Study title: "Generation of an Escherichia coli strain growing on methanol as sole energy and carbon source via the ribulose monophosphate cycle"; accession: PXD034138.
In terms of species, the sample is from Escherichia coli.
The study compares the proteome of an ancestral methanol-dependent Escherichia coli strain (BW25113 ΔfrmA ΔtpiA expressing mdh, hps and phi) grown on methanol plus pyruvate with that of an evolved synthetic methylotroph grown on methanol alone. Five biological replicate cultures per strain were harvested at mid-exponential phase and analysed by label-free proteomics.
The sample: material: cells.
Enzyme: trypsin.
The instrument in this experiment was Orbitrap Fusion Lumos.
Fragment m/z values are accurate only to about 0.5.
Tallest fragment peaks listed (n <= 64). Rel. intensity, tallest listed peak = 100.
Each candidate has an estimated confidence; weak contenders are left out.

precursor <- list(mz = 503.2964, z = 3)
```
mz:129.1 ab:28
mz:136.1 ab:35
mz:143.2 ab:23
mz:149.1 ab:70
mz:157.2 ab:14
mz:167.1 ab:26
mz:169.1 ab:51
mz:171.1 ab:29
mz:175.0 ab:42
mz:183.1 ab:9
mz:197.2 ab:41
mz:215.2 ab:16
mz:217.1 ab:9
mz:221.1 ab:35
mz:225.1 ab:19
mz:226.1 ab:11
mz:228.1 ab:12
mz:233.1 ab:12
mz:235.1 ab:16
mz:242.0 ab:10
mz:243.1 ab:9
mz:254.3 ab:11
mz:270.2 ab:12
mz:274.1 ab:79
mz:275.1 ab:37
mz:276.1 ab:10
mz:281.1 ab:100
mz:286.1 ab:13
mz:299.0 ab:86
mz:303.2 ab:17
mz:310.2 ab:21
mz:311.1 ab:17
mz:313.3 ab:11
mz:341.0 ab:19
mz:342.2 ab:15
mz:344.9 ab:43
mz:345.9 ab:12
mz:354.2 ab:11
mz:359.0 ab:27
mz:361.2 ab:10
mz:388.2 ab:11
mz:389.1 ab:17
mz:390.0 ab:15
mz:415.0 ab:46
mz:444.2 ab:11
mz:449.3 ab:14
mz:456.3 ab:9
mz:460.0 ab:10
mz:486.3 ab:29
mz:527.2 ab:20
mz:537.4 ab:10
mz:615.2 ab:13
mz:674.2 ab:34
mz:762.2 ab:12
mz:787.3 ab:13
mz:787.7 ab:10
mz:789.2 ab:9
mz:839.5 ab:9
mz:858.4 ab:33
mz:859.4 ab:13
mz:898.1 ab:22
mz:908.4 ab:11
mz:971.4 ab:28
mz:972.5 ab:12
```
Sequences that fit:
#1 LGVAPVLALFSHQR (high)
Formula: C70H114N20O17 | Calculated mass: 1506.8671 Da | Precursor error: +0.2 ppm | Explained intensity: 22% | From protein: Enterobactin synthase component E (entE, Q8XBV3) | Protein positions: 96-109 | Organism: Escherichia coli | Order not fixed by the main ion series: L1-G2, A4-V6, S11-H12
Identified fragments: 171.1 (b2), 175.0 (y1), 242.0 (a3), 270.2 (b3), 286.1 (y2-NH3), 303.2 (y2), 361.2 (b8^2), 486.3 (y8^2), 527.2 (y4), 537.4 (b6), 674.2 (y5), 787.3 (y6), 858.4 (y7), 859.4 (y7 13C), 971.4 (y8), 972.5 (y8 13C)